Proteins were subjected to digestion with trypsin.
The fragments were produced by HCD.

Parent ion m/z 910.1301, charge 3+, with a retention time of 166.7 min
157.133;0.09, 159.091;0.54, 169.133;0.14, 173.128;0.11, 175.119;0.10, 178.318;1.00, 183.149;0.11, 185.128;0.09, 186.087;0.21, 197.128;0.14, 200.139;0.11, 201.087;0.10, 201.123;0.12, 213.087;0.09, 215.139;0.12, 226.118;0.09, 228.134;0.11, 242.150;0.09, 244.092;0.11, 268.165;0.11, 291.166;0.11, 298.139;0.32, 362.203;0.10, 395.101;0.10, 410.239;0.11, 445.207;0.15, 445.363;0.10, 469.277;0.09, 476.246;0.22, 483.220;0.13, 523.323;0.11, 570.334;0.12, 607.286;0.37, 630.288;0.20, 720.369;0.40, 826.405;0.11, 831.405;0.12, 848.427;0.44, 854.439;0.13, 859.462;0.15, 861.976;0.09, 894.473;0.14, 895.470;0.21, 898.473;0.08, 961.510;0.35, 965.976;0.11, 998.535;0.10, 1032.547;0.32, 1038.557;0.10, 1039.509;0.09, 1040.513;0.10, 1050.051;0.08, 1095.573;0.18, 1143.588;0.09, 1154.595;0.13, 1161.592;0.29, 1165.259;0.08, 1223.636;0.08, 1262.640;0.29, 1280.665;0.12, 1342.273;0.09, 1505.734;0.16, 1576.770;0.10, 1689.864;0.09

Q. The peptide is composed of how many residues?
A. Length: 27 residues.

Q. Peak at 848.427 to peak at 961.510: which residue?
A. The residue matching the gap of 113.083 is leucine or isoleucine (L/I), residue mass 113.084.

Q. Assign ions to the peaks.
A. 291.166 = y3 +GSK | 362.203 = y4 +A | 476.246 = y5 +N | 607.286 = y6 +M | 720.369 = y7 +L | 848.427 = y8 +Q | 961.510 = y9 +L | 1032.547 = y10 +A | 1161.592 = y11 +E | 1262.640 = y12 +T | 1505.734 = y14 +GW | 1576.770 = y15 +A | 1689.864 = y16 +I | 1050.051 = y21++ | 186.087 = b2 +GQ | 483.220 = b5 +PAE | 630.288 = b6 +F | 826.405 = b8 +PV | 1223.636 = b13 | 1280.665 = b14 +G | 831.405 = y8-NH3 | 1143.588 = y11-H2O | 157.133 = internal IA-CO | 169.133 = internal PV-CO | 185.128 = internal IA | 197.128 = internal PV | 201.087 = internal AE | 226.118 = internal QP | 242.150 = internal LQ | 298.139 = internal PAE | 410.239 = internal PVGGV | 445.207 = internal PAEF | 523.323 = internal PVGGVI | 159.091 = immonium W

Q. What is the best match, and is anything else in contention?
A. GQPAEFPVGGVIAGWTEALQLMNAGSK, 99%

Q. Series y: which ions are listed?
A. y3, y4, y5, y6, y7, y8, y9, y10, y11, y12, y14, y15, y16 and y21.

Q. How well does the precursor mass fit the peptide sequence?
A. The calculated value is m/z 910.1303, and the resulting error is -0.2 ppm.

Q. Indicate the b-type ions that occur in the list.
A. b2, b5, b6, b8, b13 and b14.

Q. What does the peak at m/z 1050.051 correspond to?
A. mz=1050.051; ion=y21++; description=the last 21 residues (PVGGVIAGWTEALQLMNAGSK), charge 2+